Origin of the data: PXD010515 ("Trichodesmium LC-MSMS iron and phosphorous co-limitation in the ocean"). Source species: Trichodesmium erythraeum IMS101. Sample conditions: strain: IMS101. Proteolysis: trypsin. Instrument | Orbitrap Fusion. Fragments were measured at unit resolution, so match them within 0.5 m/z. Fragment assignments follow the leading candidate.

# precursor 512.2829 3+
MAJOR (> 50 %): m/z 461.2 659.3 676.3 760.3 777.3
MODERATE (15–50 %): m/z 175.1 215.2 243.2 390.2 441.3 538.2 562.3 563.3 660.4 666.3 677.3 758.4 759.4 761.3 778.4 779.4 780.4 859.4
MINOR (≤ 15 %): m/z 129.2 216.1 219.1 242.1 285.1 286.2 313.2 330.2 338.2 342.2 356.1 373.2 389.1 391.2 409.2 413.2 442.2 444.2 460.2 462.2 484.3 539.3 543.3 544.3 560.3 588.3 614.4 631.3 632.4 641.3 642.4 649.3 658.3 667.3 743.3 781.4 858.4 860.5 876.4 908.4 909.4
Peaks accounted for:
| m/z | ion |
|---|---|
| 175.1 | y1+ |
| 243.2 | a3+ |
| 285.1 | y2-H2O+ |
| 330.2 | b7++ |
| 342.2 | b4+ |
| 373.2 | y3-NH3+ |
| 389.1 | y7++ |
| 390.2 | y3+ |
| 391.2 | y3+ 13C |
| 413.2 | a5+ |
| 441.3 | b5+ |
| 442.2 | b5+ 13C |
| 444.2 | y4-NH3+ |
| 461.2 | y4+ |
| 462.2 | y4+ 13C |
| 484.3 | a6+ |
| 538.2 | b11++ |
| 562.3 | y5+ |
| 563.3 | y5+ 13C |
| 588.3 | y11-H2O++ |
| 641.3 | b7-H2O+ |
| 642.4 | b7-NH3+ |
| 658.3 | y6-H2O+ |
| 659.3 | b7+ |
| 660.4 | b7+ 13C |
| 676.3 | y6+ |
| 677.3 | y6+ 13C |
| 758.4 | b8+ |
| 777.3 | y7+ |
| 778.4 | y7+ 13C |
| 858.4 | y8-H2O+ |
| 859.4 | b9+ or y8-NH3+ |
| 876.4 | y8+ |
Potential peptides:
* KAAAVAFVTNTASQR (firm)
Mods: none
Theoretical neutral mass: 1533.8263 Da
Error: +0.3 ppm
Explained intensity: 62%
Protein match: Phycobilisome protein (Tery_0984, Q117G0)
Neutral mass: 1533.827 Da
Termini: one end was not made by the enzyme